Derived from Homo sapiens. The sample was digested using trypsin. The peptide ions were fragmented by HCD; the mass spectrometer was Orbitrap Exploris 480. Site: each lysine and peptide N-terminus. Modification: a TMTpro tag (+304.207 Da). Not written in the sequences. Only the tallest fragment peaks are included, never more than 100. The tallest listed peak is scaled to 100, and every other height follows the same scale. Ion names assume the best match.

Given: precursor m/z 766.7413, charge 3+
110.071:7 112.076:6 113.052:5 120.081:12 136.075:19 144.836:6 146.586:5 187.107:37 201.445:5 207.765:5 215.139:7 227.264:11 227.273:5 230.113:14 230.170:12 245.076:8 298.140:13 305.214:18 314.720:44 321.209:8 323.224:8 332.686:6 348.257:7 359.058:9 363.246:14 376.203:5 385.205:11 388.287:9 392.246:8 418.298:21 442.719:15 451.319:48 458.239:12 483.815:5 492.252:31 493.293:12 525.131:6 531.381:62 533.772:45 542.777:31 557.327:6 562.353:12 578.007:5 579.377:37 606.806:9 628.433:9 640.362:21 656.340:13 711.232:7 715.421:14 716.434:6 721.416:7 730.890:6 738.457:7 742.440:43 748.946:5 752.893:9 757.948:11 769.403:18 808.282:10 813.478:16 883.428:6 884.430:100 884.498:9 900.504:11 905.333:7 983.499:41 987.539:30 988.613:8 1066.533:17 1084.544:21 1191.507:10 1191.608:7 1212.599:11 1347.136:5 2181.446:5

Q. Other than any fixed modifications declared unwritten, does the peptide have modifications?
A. Negative.

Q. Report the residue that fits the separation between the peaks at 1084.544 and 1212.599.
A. Observed difference: 128.055. Matching residue: glutamine (Q). Residue mass: 128.059.

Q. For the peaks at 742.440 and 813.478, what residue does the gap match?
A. The gap equals 71.038 and corresponds to alanine (A), which has a residue mass of 71.037.

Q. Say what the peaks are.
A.
m/z 120.081: imm. F
m/z 136.075: imm. Y
m/z 187.107: internal VS
m/z 230.113: internal TQ
m/z 245.076: internal ED
m/z 305.214: tag ion
m/z 392.246: b1
m/z 451.319: y1
m/z 493.293: b2
m/z 562.353: y2-NH3
m/z 579.377: y2
m/z 640.362: b3
m/z 742.440: y3
m/z 769.403: b4
m/z 813.478: y4
m/z 884.430: b5
m/z 900.504: y5
m/z 983.499: b6
m/z 987.539: y6
m/z 1066.533: b7-H2O
m/z 1084.544: b7
m/z 1212.599: b8

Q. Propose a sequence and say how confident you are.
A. STFEDVTQVSSAYQK
Confidence: 99%

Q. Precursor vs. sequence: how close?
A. The expected m/z is 766.7418, making the error -0.7 ppm.

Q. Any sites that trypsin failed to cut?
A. Zero missed sites.